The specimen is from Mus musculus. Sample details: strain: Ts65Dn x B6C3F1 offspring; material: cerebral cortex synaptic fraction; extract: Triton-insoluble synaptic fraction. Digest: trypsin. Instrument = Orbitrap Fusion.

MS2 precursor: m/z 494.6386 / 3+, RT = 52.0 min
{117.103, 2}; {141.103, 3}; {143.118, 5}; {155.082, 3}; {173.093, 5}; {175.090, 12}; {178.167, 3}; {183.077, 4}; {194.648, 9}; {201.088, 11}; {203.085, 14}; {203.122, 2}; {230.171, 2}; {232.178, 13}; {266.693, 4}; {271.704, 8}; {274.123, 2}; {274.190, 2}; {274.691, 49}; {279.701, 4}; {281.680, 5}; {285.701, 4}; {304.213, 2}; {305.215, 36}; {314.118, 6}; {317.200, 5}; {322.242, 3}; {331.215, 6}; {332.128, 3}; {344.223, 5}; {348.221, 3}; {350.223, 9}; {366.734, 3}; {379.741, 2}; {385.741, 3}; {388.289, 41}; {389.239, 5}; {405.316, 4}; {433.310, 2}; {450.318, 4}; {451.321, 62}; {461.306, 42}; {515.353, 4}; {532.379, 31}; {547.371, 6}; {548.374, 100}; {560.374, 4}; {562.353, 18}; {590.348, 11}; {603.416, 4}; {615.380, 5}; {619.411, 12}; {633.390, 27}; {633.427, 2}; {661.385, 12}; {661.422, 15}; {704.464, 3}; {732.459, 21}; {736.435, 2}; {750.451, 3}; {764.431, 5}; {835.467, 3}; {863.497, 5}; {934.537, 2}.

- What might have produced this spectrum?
  1) VK(tmtpro)EAMAPK(tmtpro)	0.99

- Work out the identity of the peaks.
  451.321 is y1, 548.374 is y2, 274.691 is y2(2+), 619.411 is y3, 750.451 is y4, 532.379 is b2, 266.693 is b2(2+), 661.422 is b3, 331.215 is b3(2+), 732.459 is b4, 366.734 is b4(2+), 863.497 is b5, 934.537 is b6, 433.310 is y1-H2O, 515.353 is b2-NH3, 633.427 is a3, 704.464 is a4, 173.093 is EA-CO internal, 175.090 is AM-CO internal, 183.077 is EA-H2O internal, 201.088 is EA internal, 203.085 is AM internal, 274.123 is AMA internal, 314.118 is EAM-H2O internal, 332.128 is EAM internal, 562.353 is K(tmtpro)E internal, 615.380 is K(tmtpro)EA-H2O internal, 633.390 is K(tmtpro)EA internal, 764.431 is K(tmtpro)EAM internal, 305.215 is whole tag

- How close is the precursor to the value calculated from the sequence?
  The deviation from the calculated m/z of 494.6384 is +0.5 ppm.

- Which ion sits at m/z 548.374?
  The peak at m/z 548.374 is y2: the last 2 residues (PK), charge 1+.

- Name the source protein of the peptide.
  Beta-casein (CSN2, P02666, Bos taurus), residues 113 to 120.

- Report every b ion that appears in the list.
  b2, b3, b4, b5 and b6.